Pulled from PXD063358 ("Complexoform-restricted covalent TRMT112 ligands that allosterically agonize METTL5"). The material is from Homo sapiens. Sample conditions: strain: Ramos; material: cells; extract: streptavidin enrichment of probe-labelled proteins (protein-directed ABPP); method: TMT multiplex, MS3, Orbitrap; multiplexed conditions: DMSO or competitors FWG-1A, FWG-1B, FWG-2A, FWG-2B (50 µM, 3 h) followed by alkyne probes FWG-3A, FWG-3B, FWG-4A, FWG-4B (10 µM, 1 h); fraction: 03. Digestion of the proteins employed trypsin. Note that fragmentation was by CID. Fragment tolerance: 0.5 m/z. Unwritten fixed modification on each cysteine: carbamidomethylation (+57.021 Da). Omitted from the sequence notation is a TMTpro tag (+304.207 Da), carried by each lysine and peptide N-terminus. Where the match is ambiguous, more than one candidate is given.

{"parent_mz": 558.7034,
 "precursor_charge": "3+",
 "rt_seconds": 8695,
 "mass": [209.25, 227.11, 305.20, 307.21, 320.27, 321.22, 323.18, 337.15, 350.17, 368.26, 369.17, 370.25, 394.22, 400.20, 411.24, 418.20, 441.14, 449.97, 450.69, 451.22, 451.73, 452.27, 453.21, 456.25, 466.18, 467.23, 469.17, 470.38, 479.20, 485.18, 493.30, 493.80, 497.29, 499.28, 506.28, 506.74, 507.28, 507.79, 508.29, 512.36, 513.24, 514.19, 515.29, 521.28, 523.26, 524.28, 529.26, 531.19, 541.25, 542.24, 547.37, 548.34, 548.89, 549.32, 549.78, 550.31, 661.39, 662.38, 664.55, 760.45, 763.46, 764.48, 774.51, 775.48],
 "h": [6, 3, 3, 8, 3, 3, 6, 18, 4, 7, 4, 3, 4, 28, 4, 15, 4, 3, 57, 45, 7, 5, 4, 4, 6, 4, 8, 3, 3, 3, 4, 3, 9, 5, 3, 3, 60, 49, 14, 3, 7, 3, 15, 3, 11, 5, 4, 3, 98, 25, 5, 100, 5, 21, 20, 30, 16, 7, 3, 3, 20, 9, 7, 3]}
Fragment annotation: 548.34 [y2], 507.28 [b6^2], 450.69 [b5^2], 451.22 [y1], 763.46 [b4], 661.39 [y3], 418.20 [b1], 764.48 [b4 13C], 662.38 [y3 13C], 774.51 [y4], 456.25 [y5^2], 775.48 [y4 13C]
Putative peptide: LFVVHLLPK [0.99]
Mods: only the fixed ones
Elemental formula: C70[13C]14H138N14[15N]4O16
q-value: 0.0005
Protein: Centrosomal protein of 72 kDa (CEP72, Q9P209)
Species: Homo sapiens
Measured neutral mass: 1673.088 Da